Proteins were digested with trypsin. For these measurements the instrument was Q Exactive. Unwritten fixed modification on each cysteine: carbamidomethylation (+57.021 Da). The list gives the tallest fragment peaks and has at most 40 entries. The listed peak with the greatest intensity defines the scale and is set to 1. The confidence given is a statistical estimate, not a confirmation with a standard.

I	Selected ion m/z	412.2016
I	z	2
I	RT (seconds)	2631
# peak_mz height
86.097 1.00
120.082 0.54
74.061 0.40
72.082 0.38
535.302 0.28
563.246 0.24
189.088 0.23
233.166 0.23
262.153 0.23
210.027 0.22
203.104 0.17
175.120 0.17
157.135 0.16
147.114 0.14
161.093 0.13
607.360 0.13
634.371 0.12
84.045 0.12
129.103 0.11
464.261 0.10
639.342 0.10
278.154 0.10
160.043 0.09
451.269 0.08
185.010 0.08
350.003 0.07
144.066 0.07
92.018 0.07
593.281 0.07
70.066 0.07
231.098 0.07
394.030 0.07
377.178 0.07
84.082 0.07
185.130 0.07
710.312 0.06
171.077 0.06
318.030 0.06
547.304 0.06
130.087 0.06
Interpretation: LFADDSR
Assignment confidence: secure
Modifications: none; Chemical formula: C35H54N10O13; Calculated mass: 822.3872 Da; Mass error: +1.8 ppm; Bond coverage: 5 of 6; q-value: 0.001; Measured neutral mass: 822.389 Da
Matched peaks: 175.120: y1, 262.153: y2, 377.178: y3, 563.246: y5, 710.312: y6, 233.166: a2, 86.097: imm. L/I, 120.082: imm. F